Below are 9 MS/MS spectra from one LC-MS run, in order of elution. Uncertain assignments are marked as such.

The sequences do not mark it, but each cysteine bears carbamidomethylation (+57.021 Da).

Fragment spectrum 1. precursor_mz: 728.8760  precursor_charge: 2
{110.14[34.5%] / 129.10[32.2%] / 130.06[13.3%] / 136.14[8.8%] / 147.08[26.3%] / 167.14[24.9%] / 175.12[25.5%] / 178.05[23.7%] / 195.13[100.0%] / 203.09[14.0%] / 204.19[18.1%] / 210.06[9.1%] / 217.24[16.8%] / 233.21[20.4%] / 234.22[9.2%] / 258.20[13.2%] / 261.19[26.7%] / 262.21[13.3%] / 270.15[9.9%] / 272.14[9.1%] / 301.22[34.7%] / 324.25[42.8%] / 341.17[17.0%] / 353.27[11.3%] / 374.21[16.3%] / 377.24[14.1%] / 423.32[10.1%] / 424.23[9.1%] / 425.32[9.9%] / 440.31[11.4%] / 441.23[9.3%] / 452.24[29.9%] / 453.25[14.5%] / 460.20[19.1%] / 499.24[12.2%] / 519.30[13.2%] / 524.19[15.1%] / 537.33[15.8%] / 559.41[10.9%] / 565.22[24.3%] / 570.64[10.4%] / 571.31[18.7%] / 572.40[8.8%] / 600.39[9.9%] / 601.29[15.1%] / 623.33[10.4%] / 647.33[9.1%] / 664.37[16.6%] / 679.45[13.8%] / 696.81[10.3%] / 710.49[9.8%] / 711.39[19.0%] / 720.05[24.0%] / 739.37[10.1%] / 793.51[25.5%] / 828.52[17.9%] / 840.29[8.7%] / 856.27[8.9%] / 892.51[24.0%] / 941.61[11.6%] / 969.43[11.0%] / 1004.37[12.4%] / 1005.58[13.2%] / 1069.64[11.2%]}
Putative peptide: GHEQLVGLVM(+15.99)TEK (firm, 99%)
Precursor error: -1.2 ppm | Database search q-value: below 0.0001
Matched peaks: 110.14 is H immonium, 129.10 is y1-H2O, 147.08 is y1, 167.14 is a2, 195.13 is b2, 258.20 is y2-H2O, 324.25 is b3, 377.24 is y3, 452.24 is b4, 524.19 is y4, 537.33 is a5, 565.22 is b5, 623.33 is y5, 647.33 is b6-NH3, 664.37 is b6, 720.05 is parent-H2O++, 793.51 is y7, 892.51 is y8, 1005.58 is y9

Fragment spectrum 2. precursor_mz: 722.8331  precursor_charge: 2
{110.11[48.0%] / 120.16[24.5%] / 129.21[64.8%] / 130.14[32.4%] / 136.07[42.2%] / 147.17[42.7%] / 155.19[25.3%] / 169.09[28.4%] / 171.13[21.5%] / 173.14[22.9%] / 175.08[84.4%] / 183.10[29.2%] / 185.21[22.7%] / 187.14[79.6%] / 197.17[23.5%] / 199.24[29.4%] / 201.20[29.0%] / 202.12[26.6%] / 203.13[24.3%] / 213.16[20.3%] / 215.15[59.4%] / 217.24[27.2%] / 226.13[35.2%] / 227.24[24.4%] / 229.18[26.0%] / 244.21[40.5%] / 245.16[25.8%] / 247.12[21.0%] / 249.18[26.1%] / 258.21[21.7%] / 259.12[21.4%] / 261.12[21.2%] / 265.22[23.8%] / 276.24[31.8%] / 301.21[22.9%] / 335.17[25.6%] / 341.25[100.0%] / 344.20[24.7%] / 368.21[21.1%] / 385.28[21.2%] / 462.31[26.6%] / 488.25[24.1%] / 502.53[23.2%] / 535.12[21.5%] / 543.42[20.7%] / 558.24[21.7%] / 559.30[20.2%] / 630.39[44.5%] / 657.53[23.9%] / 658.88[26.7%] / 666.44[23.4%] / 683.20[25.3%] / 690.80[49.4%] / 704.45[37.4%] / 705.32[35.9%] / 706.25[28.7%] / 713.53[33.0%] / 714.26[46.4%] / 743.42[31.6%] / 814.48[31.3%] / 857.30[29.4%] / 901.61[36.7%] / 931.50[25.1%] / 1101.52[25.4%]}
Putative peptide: IDGEVCDLSDPPK (firm, 99%)
Precursor error: -2.4 ppm | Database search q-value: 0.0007
Matched peaks: 129.21 is y1-H2O, 147.17 is y1, 201.20 is a2, 226.13 is y2-H2O, 229.18 is b2, 244.21 is y2, 258.21 is a3, 341.25 is y3, 543.42 is y5, 666.44 is y12++, 714.26 is parent-H2O++, 931.50 is y8

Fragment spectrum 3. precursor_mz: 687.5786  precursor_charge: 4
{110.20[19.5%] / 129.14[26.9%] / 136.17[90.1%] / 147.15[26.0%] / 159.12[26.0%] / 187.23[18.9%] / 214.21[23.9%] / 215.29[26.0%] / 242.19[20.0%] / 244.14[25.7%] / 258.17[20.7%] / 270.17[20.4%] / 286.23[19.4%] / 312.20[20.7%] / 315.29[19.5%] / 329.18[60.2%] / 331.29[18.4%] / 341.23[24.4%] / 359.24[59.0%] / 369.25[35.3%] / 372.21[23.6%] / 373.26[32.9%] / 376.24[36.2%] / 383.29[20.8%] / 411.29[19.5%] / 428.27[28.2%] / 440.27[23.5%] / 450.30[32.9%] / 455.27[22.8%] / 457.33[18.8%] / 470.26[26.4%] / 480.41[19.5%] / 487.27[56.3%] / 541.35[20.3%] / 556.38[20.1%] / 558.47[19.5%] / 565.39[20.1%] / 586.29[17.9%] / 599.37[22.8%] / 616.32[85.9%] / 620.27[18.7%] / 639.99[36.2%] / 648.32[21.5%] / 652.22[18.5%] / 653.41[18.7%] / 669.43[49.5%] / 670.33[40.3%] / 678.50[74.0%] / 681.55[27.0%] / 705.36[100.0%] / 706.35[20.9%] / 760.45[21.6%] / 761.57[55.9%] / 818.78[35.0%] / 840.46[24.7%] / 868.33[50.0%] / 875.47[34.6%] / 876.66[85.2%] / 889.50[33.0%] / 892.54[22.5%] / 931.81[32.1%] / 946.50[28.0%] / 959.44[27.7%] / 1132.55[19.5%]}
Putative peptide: VRGDYGGYQDDSGVHHLNVLDFQR (good, 90%)
Precursor error: +0.2 ppm | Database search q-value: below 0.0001
Matched peaks: 110.20 is H immonium, 136.17 is Y immonium, 286.23 is y2-NH3, 411.29 is b4-NH3, 428.27 is b4, 450.30 is y3, 556.38 is b10++, 565.39 is y4, 639.99 is y10++, 648.32 is b6, 678.50 is y5, 705.36 is b7, 706.35 is b7 isotope, 760.45 is y6-NH3, 761.57 is y13++, 818.78 is y14++, 840.46 is a8, 868.33 is b8, 876.66 is y15++

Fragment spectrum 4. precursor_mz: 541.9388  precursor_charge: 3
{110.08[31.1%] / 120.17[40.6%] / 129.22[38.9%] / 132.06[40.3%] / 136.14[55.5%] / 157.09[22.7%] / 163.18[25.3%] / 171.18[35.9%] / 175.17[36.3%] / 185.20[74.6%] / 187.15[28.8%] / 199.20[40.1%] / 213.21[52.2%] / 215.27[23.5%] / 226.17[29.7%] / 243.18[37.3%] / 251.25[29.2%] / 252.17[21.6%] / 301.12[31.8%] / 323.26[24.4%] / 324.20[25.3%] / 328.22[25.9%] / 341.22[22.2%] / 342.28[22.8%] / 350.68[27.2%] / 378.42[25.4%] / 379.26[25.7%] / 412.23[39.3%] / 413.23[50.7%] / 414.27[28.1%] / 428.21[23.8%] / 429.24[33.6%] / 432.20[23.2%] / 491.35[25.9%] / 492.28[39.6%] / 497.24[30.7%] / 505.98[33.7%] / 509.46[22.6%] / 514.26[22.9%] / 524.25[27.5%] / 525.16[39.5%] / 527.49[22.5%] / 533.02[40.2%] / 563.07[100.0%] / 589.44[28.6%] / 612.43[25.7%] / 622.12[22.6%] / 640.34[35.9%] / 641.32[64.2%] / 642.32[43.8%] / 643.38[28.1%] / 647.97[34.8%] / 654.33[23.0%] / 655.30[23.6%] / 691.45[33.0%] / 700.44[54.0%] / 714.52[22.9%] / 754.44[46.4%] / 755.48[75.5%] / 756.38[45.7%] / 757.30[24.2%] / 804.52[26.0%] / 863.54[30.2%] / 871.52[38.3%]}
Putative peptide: NQSAVNFYHALGFR (firm, 99%)
Precursor error: -0.5 ppm | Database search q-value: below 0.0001
Matched peaks: 110.08 is H immonium, 120.17 is F immonium, 136.14 is Y immonium, 175.17 is y1, 226.17 is b2-NH3, 243.18 is b2, 379.26 is y3, 492.28 is y4, 505.98 is y8++, 563.07 is y9++, 612.43 is y10++, 647.97 is y11++, 691.45 is y12++, 700.44 is y6, 755.48 is y13++, 863.54 is y7

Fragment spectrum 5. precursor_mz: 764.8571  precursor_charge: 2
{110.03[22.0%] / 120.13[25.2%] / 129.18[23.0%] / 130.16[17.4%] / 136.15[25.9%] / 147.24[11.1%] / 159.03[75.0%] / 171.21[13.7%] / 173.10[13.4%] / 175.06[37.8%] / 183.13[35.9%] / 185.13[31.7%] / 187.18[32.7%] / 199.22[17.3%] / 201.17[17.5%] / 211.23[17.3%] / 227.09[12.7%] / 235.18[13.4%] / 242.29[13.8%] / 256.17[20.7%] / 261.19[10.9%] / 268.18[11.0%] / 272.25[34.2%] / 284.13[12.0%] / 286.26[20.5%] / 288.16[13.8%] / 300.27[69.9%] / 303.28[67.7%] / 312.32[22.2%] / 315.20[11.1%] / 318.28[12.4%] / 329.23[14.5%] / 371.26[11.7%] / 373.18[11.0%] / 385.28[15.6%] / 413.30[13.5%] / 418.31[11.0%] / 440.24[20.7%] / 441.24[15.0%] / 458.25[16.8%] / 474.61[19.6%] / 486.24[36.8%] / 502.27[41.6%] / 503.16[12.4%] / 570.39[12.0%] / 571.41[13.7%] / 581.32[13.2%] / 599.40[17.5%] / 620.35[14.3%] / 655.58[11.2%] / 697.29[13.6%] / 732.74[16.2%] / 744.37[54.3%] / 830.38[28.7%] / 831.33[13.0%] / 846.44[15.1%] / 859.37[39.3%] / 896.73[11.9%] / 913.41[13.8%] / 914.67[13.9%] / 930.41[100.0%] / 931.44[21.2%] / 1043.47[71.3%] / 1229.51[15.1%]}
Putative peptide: ADLWLADYYDQR (firm, 99%)
Precursor error: +0.2 ppm | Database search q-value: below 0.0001
Matched peaks: 136.15 is Y immonium, 175.06 is y1, 187.18 is b2, 272.25 is a3, 300.27 is b3, 303.28 is y2, 418.31 is y3, 458.25 is a4, 486.24 is b4, 571.41 is a5, 581.32 is y4 or b5-H2O, 599.40 is b5, 744.37 is y5, 859.37 is y6, 913.41 is y7-NH3, 930.41 is y7, 931.44 is y7 isotope, 1043.47 is y8, 1229.51 is y9

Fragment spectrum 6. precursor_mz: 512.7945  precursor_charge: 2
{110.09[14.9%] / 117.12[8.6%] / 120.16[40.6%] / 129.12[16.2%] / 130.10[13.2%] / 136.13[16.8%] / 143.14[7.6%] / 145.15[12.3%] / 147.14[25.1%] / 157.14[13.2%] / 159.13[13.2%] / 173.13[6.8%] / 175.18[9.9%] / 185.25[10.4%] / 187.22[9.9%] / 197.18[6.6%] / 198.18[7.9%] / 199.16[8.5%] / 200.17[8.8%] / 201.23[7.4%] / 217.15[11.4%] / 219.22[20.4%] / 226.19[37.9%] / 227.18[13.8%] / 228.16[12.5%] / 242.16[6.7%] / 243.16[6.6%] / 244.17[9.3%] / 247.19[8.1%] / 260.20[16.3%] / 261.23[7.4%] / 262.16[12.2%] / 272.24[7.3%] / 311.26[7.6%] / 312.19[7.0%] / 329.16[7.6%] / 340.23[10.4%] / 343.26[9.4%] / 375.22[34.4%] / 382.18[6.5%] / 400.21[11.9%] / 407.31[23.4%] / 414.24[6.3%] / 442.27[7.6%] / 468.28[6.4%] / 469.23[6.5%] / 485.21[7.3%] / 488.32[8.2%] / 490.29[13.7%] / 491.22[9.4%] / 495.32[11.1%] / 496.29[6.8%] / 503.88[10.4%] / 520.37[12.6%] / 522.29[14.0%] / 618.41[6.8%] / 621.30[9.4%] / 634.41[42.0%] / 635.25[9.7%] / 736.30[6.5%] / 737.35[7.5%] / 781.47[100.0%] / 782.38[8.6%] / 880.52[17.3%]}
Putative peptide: GSVFNLFIK (firm, 99%)
Precursor error: -0.8 ppm | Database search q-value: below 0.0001
Matched peaks: 117.12 is a2, 120.16 is F immonium, 129.12 is y1-H2O, 145.15 is b2, 147.14 is y1, 226.19 is b3-H2O, 242.16 is y2-H2O, 244.17 is b3, 260.20 is y2, 407.31 is y3, 488.32 is b5-NH3, 503.88 is parent-H2O++, 520.37 is y4, 618.41 is b6, 634.41 is y5, 635.25 is y5 isotope, 737.35 is a7, 781.47 is y6, 782.38 is y6 isotope, 880.52 is y7

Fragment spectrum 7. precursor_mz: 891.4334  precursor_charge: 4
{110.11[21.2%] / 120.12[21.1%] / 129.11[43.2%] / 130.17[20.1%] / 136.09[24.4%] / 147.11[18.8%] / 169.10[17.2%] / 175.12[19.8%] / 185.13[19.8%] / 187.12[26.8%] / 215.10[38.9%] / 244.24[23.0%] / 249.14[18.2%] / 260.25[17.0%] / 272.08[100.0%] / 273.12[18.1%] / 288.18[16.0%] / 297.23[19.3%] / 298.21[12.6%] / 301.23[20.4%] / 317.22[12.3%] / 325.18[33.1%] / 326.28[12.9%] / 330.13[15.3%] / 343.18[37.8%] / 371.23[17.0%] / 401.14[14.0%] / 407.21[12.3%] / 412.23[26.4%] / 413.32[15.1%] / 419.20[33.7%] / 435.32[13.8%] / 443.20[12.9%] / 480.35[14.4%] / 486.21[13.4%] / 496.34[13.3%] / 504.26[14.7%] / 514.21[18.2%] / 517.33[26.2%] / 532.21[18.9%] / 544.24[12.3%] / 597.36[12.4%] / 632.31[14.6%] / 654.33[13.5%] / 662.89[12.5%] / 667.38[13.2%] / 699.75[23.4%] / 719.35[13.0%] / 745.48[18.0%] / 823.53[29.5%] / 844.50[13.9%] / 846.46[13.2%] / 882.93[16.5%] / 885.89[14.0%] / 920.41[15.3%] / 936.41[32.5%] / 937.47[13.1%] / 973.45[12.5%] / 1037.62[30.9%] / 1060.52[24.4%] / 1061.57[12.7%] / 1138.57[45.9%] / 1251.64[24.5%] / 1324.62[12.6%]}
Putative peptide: VDGVFTADPAKDPSATM(+15.99)YDQLTYSEVLDKELK (good, 90%)
Precursor error: -0.8 ppm | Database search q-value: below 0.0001
Matched peaks: 120.12 is F immonium, 129.11 is y1-H2O, 136.09 is Y immonium, 147.11 is y1, 187.12 is a2, 215.10 is b2, 244.24 is a3, 260.25 is y2, 272.08 is b3, 343.18 is a4, 371.23 is b4 or y3-H2O, 517.33 is y4, 632.31 is y5, 662.89 is y11++, 719.35 is y12++, 745.48 is y6, 844.50 is y7, 920.41 is y24+++, 973.45 is y8 or b10, 1037.62 is y17-H2O++, 1060.52 is y9, 1061.57 is y9 isotope, 1324.62 is y11

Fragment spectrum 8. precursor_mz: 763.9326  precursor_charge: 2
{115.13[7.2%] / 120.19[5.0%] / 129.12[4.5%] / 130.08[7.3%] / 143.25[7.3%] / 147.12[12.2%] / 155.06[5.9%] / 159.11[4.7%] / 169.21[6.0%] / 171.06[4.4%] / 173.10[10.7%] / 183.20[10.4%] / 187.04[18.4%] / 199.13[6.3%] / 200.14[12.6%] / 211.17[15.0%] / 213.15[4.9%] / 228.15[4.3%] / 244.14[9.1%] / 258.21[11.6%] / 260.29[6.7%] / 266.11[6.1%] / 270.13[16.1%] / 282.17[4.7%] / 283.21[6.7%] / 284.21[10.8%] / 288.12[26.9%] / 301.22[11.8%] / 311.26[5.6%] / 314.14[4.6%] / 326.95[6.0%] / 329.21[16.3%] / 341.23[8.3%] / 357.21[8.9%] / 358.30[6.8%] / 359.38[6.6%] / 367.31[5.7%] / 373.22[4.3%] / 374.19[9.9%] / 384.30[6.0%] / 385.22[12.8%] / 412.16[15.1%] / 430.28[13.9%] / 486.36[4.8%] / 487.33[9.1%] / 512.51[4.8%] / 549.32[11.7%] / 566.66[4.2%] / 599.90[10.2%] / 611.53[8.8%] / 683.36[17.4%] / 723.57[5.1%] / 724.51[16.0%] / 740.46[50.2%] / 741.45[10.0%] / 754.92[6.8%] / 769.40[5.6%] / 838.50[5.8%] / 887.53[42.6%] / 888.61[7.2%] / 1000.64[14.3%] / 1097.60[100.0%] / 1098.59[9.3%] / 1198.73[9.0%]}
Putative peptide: AAGETPLFGPVLNIK (firm, 99%)
Precursor error: +0.1 ppm | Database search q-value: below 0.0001
Matched peaks: 115.13 is a2, 120.19 is F immonium, 129.12 is y1-H2O, 130.08 is y1-NH3, 147.12 is y1, 200.14 is b3, 260.29 is y2, 301.22 is a4, 311.26 is b4-H2O, 329.21 is b4, 357.21 is y3-NH3, 374.19 is y3, 412.16 is b5-H2O, 430.28 is b5, 487.33 is y4, 549.32 is y10++, 599.90 is y11++, 683.36 is y6, 740.46 is y7, 741.45 is y7 isotope, 754.92 is parent-H2O++, 769.40 is b8-H2O, 887.53 is y8, 888.61 is y8 isotope, 1000.64 is y9, 1097.60 is y10, 1098.59 is y10 isotope, 1198.73 is y11

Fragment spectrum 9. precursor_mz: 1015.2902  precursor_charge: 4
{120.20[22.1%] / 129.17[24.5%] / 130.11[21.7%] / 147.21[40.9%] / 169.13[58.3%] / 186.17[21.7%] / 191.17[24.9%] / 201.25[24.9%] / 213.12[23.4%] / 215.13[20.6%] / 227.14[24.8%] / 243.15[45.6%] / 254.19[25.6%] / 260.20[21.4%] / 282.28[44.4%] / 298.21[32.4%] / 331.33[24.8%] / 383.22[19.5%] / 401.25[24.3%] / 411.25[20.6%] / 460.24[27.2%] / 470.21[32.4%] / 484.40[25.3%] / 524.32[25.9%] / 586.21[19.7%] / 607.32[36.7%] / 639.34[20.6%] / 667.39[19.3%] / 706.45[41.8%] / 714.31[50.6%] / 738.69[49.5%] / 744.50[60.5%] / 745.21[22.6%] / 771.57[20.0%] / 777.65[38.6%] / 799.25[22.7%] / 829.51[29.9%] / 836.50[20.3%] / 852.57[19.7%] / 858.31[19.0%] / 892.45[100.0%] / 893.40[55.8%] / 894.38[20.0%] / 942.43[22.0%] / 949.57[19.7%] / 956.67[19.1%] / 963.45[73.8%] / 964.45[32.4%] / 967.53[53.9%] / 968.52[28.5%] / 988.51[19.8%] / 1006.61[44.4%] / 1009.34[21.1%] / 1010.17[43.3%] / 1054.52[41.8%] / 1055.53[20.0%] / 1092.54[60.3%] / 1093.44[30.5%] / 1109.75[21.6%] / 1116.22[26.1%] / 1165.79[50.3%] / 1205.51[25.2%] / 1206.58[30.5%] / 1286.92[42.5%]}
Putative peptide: SMTVTTM(+15.99)GQRPTKPLPFQVNVIEPAILEAGEVFEAIK (fair, 80%) / SM(+15.99)TVTTMGQRPTKPLPFQVNVIEPAILEAGEVFEAIK (speculative, 10%)
Protein match: Uncharacterized protein (SPN3US_0263, G5DF06) | Residues: 105-141 | Organism: Salmonella phage
Matched peaks for the leading candidate: 120.20 is F immonium, 129.17 is y1-H2O, 147.21 is y1, 243.15 is y2-NH3, 260.20 is y2, 331.33 is y3, 401.25 is b4-H2O, 460.24 is y4, 607.32 is y5, 706.45 is y6, 777.65 is b21+++, 858.31 is b23+++, 892.45 is y8, 893.40 is y8 isotope, 963.45 is y9, 964.45 is y9 isotope, 1009.34 is b18++, 1092.54 is y10, 1093.44 is y10 isotope, 1116.22 is b20++, 1165.79 is b21++, 1205.51 is y11, 1206.58 is b11, 1286.92 is b23++

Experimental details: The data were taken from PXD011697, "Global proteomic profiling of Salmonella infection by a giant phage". This one is from Salmonella phage SPN3US. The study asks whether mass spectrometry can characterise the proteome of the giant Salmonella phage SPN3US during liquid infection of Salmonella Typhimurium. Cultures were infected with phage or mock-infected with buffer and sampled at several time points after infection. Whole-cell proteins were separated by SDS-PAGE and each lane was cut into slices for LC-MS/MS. Recorded for this sample: material: cells; medium: M9CA medium with glucose. The protease used was trypsin. Tandem mass spectra were obtained on Orbitrap Fusion Lumos. The fragment scans are low resolution (about ±0.5 m/z).